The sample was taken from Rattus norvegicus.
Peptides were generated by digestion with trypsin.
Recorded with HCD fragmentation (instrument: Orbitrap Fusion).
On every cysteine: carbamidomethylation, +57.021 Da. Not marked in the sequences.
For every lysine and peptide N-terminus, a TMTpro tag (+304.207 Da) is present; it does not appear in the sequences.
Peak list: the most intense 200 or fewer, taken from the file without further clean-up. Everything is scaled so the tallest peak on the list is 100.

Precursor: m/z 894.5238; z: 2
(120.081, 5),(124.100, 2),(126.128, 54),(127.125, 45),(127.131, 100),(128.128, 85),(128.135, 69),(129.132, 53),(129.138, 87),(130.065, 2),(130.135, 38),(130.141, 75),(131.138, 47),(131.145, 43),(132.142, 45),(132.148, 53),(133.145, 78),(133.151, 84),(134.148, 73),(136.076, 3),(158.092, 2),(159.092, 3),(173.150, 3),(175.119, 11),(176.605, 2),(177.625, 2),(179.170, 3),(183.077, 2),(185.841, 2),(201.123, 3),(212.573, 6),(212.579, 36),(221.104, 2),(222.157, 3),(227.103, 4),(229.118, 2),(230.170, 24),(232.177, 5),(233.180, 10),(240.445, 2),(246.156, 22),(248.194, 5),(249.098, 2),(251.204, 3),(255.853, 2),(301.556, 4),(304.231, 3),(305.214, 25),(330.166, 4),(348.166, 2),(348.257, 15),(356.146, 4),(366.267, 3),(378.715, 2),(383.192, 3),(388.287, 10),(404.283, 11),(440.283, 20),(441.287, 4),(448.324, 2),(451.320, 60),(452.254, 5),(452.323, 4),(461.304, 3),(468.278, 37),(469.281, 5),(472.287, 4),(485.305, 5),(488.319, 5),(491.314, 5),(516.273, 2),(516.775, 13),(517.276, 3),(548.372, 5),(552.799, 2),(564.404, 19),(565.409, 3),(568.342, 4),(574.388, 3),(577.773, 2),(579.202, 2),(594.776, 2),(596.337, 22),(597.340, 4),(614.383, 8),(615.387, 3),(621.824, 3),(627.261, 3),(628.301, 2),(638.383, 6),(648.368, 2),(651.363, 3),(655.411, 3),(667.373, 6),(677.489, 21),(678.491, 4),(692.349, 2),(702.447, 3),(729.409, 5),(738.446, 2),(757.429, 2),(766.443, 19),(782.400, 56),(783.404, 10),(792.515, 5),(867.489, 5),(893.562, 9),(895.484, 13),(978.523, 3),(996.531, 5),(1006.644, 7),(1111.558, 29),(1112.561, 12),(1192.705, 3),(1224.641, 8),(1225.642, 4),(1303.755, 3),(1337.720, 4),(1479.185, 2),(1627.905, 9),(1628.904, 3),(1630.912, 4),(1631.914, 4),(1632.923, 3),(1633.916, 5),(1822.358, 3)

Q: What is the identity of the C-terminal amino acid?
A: Lysine (K)

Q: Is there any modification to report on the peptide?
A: None to report.

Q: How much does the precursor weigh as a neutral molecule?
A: Using (m/z − 1.00728) × 2, the mass is 1787.033 Da.

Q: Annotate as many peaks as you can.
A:
reporter ion	126.13
reporter ion	127.13
reporter ion	127.13
reporter ion	128.13
reporter ion	128.14
reporter ion	129.13
reporter ion	129.14
reporter ion	130.14
reporter ion	130.14
reporter ion	131.14
reporter ion	131.15
reporter ion	132.14
reporter ion	132.15
reporter ion	133.15
reporter ion	133.15
reporter ion	134.15
immonium Y	136.08
int(DI-CO)	201.12
int(DI)	229.12
cleaved tag	305.21
int(DIT)	330.17
a1	440.28
a1 isotope	441.29
y1	451.32
y1 isotope	452.32
b1	468.28
b1 isotope	469.28
y2	564.40
y2 isotope	565.41
a2	568.34
b2	596.34
b2 isotope	597.34
b3	667.37
y3	677.49
y3 isotope	678.49
b4	782.40
b4 isotope	783.40
y4	792.52
b6-H2O	978.52
b6	996.53
y6	1006.64
b7	1111.56
b7 isotope	1112.56
y8	1192.71
b8	1224.64
b8 isotope	1225.64
b9	1337.72

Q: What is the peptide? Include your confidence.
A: YQADITDLLK [99%]